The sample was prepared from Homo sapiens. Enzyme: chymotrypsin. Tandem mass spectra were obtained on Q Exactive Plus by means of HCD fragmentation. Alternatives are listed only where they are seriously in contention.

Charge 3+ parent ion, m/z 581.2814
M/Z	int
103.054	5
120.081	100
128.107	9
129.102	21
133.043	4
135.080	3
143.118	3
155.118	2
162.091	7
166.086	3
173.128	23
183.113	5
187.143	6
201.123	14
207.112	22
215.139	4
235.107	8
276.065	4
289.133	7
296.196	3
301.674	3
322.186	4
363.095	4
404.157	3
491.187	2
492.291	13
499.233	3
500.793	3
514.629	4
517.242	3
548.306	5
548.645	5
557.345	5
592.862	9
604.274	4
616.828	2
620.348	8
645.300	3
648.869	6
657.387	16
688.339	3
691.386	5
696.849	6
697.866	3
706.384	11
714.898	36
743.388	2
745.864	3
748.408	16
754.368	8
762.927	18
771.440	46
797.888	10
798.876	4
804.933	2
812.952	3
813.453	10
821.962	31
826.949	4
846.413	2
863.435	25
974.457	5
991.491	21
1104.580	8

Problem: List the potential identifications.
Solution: FSDC(+57.02)KIQN(+0.98)GAQGIRF (secure)

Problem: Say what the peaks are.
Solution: {"imm F": 120.081, "y8": 863.435, "a2": 207.112, "y9": 991.491, "y7": 748.408, "y4": 492.291, "y14++": 797.888, "y10": 1104.580, "b2": 235.107, "y5": 620.348, "y13++": 754.368, "int(C(+57.02)K)": 289.133, "y12++": 696.849, "y9-NH3": 974.457, "y6": 691.386, "imm C(cam)": 133.043, "int(DC(+57.02))": 276.065, "y2": 322.186, "int(SDC(+57.02))": 363.095, "int(DC(+57.02)KI)": 517.242, "y12-NH3++": 688.339, "y1": 166.086, "int(DC(+57.02)K)": 404.157, "y8-NH3": 846.413, "int(SDC(+57.02)K)": 491.187}